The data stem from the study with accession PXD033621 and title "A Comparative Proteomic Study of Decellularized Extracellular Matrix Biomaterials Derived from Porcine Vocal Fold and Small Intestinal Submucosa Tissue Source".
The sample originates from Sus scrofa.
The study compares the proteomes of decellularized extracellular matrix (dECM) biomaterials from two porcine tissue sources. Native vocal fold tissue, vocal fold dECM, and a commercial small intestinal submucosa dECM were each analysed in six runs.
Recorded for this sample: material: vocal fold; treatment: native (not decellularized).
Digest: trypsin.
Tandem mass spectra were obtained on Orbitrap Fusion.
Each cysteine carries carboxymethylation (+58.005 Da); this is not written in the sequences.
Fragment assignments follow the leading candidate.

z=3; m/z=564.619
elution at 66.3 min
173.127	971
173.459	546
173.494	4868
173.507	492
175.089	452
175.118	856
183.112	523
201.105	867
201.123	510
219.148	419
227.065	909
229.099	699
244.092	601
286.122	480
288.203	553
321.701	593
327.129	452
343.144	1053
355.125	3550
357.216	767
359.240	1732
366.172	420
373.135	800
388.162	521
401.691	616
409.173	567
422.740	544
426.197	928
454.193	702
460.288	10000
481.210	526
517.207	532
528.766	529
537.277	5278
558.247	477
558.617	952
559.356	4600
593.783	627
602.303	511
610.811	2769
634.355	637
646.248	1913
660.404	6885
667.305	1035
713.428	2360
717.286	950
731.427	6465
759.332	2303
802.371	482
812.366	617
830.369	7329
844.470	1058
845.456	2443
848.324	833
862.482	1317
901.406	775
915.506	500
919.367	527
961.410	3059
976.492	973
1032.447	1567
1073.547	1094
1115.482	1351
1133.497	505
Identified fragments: 175.118 [y1 +R]; 288.203 [y2 +L]; 359.240 [y3 +A]; 460.288 [y4 +T]; 559.356 [y5 +V]; 660.404 [y6 +T]; 862.482 [y8 +MA]; 388.162 [b3 +YSH]; 517.207 [b4 +E]; 646.248 [b5 +E]; 759.332 [b6 +I]; 830.369 [b7 +A]; 961.410 [b8 +M]; 481.210 [b8 2+]; 1032.447 [b9 +A]; 1133.497 [b10 +T]; 667.305 [b12 2+ +VT]; 321.701 [y6-H2O 2+]; 713.428 [y7-H2O]; 357.216 [y7-H2O 2+]; 844.470 [y8-H2O]; 845.456 [y8-NH3]; 422.740 [y8-H2O 2+]; 915.506 [y9-H2O]; 812.366 [b7-H2O]; 1115.482 [b10-H2O]; 558.247 [b10-H2O 2+]; 802.371 [a7]; 558.617 [precursor-H2O 3+]; 173.127 [int TV-CO]; 183.112 [int TV-H2O]; 201.123 [int TV]
Likeliest peptide: YSHEEIAMATVTALR (prob. 0.99)
Modified residues: none
Monoisotopic mass: 1690.8349 Da
Intensity explained: 59%
Backbone bonds with an ion: 12 of 14
Precursor neutral mass: 1690.835 Da
Residues the ladder does not order: Y1-H3
Probably mixed in: EDQVFPMNPPKFDK, charge 3, m/z 564.61; its peaks: 373.135 [b3]; 634.355 [y5]; 976.492 [y8]; 1073.547 [y9]